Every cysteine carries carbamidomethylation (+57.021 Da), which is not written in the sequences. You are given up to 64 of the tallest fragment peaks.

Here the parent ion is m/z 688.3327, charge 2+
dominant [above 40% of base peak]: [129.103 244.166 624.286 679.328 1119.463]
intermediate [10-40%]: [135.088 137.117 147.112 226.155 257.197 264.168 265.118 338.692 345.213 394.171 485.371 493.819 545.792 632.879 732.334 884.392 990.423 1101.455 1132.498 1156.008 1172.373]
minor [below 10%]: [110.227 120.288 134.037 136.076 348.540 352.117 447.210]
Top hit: KKEEEEEETPK - very high
PTMs: none; Calculated monoisotopic mass: 1374.6515 Da; Matched intensity: 63%; Protein match: DNA ligase 1 (LIG1, P18858); Residues: 151-161; Species: Homo sapiens
Explained peaks: 129.103 y1-18, 147.112 y1, 226.155 y2-18, 244.166 y2, 257.197 b2, 345.213 y3, 624.286 y10^2+, 679.328 parent-18^2+, 732.334 y6, 884.392 b7-18, 990.423 y8, 1101.455 y9-18, 1119.463 y9, 1132.498 b9

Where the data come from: organism=Homo sapiens. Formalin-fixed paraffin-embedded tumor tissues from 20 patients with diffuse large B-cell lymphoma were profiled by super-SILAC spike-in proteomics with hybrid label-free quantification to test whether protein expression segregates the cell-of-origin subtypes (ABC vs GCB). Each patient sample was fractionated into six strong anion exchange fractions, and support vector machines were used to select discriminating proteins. Recorded for this sample: material: formalin-fixed paraffin-embedded tumor tissue; clinical group: diffuse large B-cell lymphoma; mixed: patient tumor and super-SILAC cell line standard; extract: tryptic peptides, strong anion exchange fractionation. The protease here was trypsin. Note that fragmentation was by HCD.